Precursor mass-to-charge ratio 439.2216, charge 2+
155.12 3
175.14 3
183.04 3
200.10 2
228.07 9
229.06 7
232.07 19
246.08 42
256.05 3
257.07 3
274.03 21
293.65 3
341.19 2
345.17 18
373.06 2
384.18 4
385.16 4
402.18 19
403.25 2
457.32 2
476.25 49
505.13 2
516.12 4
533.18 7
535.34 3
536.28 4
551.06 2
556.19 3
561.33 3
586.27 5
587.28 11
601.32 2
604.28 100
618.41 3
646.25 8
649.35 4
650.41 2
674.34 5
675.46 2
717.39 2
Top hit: C[+57.0215]LQMIGR
Match probability: 0.99
Chemical formula: C35H64N12O10S2
Calculated mass: 876.4310 Da
Precursor error: -2.7 ppm
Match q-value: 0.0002
Precursor neutral mass: 876.429 Da
Order taken from the database: none
Matched peaks:
mz,ion
175.14,y1
232.07,y2
246.08,a2
256.05,b2-H2O
274.03,b2
345.17,y3
384.18,b3-H2O
385.16,b3-NH3
402.18,b3
403.25,b3 M+1
476.25,y4
505.13,a4
516.12,b4-NH3
533.18,b4
586.27,y5-H2O
587.28,y5-NH3
604.28,y5
646.25,b5
717.39,y6

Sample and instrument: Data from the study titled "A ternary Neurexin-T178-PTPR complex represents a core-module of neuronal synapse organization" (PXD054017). Species in the dataset: Mus musculus and Rattus norvegicus. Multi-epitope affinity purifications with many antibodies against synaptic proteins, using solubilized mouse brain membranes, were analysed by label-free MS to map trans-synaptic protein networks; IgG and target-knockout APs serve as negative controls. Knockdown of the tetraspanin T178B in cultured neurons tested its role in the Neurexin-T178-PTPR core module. Conditions of this sample: material: brain membrane fraction; treatment: affinity purification with anti-NRX1A; method: Orbitrap Elite, CID top10. Digestion: trypsin. Peptide fragmentation: CID. Fragment tolerance: 0.5 m/z.